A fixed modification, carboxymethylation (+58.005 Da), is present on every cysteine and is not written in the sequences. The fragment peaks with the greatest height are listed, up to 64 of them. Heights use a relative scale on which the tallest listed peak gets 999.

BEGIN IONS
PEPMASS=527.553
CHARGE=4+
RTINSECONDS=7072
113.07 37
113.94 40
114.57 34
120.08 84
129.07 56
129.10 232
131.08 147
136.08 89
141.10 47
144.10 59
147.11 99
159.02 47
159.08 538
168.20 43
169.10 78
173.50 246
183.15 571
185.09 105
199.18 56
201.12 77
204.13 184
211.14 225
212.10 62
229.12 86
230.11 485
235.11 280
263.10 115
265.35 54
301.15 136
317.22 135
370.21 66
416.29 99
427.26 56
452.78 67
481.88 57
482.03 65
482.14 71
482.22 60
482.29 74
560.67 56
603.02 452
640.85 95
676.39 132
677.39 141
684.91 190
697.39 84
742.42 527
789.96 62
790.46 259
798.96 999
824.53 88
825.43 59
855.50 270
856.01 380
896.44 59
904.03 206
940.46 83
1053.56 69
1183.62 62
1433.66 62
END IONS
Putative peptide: TGAAPIIDVVRSGYYKVLGK - 99%
Chemical formula: C97H159N25O27; Calculated mass: 2106.1837 Da; Bond coverage: 11 of 19; Source protein: Large ribosomal subunit protein uL15 (RPL27A, P46776); Position in protein: 95-114; Order not fixed by the main ion series: T1-G2, V9-K16
Peaks accounted for:
mz,ion
129.07,int. GA
129.10,y1-H2O
131.08,a2
136.08,Imm-Y
141.10,int. AP-CO
147.11,y1
159.08,b2
169.10,int. AP
183.15,int. PI-CO
201.12,int. ID-CO
204.13,y2
211.14,int. PI
212.10,b3-H2O
229.12,int. ID
230.11,b3
301.15,b4
317.22,y3
416.29,y4
427.26,int. IDVV
603.02,y16(3+)
676.39,y12-NH3(2+)
684.91,y12(2+)
742.42,y13(2+)
789.96,y14-H2O(2+)
798.96,y14(2+)
855.50,y15(2+)
856.01,y15(2+) iso1
904.03,y16(2+)

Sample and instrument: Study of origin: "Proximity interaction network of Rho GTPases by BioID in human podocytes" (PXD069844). The sample was obtained from Homo sapiens. The sample: material: immortalized podocytes, streptavidin pulldown. The protein sample was treated with trypsin for digestion. Note that the instrument was Orbitrap Fusion.